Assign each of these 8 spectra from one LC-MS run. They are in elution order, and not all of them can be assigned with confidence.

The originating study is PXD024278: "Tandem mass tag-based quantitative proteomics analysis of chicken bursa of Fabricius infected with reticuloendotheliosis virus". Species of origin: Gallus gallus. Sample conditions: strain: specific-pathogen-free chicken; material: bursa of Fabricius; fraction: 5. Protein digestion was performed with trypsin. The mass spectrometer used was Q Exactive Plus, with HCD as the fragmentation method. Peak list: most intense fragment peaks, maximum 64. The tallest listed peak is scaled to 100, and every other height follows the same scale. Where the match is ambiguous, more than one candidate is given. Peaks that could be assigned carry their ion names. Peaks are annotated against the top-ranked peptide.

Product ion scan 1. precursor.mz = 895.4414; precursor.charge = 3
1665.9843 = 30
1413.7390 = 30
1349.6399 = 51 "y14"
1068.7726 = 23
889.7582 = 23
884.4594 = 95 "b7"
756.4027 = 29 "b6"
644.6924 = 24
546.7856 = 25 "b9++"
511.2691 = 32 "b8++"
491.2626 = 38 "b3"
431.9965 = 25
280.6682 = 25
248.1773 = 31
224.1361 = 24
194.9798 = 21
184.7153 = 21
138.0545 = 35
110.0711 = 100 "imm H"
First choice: (+229.16)-SSSPPAQHANQGAAMTSSSQVSAPR picked at isotope +1
P(correct): 0.90

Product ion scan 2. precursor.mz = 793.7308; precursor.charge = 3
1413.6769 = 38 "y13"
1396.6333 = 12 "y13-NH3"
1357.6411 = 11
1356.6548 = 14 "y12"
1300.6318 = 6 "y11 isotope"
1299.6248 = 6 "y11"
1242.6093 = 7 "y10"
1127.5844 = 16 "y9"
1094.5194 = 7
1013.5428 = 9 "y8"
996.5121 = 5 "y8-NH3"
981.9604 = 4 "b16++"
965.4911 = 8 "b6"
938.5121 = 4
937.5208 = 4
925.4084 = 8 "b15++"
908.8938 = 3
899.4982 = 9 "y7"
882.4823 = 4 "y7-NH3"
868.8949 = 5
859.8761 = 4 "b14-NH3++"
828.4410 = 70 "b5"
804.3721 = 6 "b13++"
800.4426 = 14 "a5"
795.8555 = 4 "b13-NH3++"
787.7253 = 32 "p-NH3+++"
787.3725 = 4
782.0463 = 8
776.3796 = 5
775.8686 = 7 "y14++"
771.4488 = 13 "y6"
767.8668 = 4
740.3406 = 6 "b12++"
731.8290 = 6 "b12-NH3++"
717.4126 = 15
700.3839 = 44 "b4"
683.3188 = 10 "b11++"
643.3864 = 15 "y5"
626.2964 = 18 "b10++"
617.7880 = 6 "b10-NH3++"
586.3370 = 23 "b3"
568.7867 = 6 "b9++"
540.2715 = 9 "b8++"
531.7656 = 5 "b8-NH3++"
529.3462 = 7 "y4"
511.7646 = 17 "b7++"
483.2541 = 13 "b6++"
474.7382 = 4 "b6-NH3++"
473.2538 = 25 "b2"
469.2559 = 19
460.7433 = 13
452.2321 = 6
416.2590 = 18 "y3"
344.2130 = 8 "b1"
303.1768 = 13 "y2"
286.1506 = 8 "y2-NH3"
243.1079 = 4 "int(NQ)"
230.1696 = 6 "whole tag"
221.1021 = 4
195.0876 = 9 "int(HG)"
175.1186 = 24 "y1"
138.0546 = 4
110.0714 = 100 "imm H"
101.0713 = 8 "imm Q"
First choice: (+229.16)-NELNQHGGGDNNQQNIIQR picked at isotope +1
P(correct): 0.99

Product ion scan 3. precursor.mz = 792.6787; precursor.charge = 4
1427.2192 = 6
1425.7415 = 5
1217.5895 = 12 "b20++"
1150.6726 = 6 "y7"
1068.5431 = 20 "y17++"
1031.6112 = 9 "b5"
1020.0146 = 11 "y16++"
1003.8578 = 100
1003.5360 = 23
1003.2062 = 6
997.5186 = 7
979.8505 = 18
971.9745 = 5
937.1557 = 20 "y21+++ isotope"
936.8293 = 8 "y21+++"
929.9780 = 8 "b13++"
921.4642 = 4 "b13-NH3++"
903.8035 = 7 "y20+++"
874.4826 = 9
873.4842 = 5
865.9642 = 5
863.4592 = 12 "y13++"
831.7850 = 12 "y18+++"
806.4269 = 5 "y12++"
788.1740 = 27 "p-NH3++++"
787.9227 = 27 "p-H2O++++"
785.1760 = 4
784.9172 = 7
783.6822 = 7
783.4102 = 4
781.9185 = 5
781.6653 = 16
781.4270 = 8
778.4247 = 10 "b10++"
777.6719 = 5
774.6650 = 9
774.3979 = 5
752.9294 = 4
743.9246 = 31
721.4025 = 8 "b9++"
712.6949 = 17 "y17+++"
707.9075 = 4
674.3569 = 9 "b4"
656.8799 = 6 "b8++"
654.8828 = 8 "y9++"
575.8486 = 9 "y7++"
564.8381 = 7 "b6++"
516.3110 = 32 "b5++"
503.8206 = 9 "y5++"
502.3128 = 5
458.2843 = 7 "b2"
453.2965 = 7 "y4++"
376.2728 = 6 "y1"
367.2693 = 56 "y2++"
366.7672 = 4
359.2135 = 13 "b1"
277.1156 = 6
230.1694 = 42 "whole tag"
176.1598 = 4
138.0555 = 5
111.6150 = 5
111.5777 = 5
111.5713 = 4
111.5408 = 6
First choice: (+229.16)-EVSEK(+229.16)PPSENSSEGTGSTGDK(+229.16)K(+229.16) picked at isotope +1
P(correct): 0.99

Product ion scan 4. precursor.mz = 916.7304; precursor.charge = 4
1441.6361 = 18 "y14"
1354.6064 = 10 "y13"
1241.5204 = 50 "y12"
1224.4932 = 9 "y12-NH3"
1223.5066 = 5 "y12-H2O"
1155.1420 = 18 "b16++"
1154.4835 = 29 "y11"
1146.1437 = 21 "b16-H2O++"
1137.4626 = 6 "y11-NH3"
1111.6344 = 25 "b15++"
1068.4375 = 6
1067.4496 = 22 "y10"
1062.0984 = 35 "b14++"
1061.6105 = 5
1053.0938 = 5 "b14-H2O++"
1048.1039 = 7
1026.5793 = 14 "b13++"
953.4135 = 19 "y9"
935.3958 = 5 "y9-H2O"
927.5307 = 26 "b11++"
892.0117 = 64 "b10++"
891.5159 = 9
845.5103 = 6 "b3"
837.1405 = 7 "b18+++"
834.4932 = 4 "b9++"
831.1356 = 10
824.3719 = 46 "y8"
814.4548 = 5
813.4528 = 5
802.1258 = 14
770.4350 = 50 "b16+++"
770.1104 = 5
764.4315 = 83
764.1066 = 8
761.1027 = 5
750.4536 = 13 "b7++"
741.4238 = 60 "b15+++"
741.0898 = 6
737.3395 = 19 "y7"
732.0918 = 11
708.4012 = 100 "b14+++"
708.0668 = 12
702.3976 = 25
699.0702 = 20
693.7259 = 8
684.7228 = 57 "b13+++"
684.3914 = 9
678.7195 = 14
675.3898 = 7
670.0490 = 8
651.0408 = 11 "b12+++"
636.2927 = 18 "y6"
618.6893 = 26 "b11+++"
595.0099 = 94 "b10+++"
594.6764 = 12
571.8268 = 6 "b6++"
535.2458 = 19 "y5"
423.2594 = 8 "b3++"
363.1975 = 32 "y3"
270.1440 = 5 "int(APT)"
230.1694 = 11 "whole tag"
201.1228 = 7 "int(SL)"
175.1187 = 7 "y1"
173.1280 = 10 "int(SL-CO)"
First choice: (+229.16)-EEK(+229.16)PAEK(+229.16)PADAPTAVSLSSNESTTGDTSR picked at isotope +1
P(correct): 0.99

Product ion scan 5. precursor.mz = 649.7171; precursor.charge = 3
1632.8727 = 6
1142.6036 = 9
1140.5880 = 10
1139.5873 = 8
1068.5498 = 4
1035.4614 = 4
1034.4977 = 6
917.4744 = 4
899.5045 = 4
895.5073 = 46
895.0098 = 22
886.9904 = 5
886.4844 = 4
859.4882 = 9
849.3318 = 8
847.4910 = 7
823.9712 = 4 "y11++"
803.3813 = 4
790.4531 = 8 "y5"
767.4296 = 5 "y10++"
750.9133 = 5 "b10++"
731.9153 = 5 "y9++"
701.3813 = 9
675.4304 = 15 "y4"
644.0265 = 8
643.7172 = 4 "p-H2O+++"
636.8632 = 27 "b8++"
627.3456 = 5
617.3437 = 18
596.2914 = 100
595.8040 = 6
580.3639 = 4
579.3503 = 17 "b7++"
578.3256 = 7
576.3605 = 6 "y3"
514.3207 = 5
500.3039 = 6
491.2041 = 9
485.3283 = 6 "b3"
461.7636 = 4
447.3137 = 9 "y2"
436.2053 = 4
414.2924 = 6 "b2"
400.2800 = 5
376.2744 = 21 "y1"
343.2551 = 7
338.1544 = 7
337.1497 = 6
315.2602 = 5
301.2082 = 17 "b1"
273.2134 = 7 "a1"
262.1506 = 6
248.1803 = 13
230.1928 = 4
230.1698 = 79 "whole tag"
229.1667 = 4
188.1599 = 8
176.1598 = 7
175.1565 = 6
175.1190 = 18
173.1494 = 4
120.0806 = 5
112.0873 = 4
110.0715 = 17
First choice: (+229.16)-ALAAK(+229.16)EN(+0.98)DVEAK(+229.16)
P(correct): 0.90

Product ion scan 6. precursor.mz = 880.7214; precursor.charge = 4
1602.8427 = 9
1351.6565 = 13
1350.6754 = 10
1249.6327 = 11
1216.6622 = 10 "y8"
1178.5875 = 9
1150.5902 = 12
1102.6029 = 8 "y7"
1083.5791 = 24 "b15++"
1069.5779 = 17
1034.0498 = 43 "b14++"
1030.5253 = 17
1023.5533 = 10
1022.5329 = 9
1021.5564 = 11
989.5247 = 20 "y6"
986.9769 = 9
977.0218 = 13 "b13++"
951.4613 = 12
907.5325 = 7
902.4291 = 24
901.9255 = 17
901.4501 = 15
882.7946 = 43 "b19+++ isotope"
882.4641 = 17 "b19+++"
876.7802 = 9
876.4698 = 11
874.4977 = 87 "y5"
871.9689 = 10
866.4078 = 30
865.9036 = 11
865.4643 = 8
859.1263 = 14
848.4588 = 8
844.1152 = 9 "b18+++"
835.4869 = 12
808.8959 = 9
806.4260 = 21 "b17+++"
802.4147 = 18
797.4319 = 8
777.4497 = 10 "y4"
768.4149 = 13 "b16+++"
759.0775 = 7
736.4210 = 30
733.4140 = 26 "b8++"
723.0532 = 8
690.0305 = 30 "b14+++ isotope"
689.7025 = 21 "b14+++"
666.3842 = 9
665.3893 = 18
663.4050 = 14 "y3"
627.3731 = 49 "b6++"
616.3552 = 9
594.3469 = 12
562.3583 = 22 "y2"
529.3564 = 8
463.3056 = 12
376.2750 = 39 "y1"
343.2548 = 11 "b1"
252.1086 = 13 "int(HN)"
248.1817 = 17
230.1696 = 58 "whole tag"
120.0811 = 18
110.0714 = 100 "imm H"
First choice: (+229.16)-IETWHK(+229.16)PDLGTSENVHNLDPNTWK(+229.16) picked at isotope +1
P(correct): 0.99

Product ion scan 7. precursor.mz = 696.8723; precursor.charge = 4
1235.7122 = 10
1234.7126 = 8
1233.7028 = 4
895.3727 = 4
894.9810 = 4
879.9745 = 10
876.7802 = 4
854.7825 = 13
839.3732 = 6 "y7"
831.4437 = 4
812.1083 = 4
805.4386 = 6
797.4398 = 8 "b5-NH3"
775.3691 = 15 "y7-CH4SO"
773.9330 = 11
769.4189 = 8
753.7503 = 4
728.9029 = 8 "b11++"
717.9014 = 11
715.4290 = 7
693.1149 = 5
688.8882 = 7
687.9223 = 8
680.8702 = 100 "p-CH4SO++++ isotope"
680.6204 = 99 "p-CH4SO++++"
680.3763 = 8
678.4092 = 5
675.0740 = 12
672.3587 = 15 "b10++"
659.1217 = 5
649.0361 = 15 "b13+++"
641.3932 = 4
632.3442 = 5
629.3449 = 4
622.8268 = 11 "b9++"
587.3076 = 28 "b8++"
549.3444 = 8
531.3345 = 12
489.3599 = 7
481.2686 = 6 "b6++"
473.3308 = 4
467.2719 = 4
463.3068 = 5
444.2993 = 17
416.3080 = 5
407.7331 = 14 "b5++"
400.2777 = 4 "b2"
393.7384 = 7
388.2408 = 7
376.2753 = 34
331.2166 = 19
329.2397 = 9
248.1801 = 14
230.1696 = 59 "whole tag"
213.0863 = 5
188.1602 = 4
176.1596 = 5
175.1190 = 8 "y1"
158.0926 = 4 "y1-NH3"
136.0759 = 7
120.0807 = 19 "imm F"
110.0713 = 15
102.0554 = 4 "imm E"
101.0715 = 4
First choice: (+229.16)-AVREEFPDAVIMK(+229.16)PSEM(+15.99)FGR picked at isotope +1
P(correct): 0.85
Also possible: something unlisted, probability 0.15

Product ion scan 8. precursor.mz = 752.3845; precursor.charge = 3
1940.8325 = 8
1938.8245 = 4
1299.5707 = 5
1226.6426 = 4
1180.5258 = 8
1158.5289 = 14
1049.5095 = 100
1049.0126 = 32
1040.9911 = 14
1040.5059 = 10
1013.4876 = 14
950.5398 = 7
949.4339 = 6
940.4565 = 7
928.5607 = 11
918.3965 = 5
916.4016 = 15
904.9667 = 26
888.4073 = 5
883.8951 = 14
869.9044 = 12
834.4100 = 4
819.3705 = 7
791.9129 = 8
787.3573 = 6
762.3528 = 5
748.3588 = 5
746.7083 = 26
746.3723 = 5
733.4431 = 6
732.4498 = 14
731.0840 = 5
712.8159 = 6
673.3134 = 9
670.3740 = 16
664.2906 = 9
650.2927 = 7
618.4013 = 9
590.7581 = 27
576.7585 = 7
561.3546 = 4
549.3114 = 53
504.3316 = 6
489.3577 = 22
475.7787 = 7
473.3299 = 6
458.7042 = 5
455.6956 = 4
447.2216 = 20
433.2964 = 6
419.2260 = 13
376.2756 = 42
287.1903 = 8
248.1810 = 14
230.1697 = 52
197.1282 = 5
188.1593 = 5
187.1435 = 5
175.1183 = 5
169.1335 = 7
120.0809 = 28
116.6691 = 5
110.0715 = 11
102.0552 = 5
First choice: no reliable match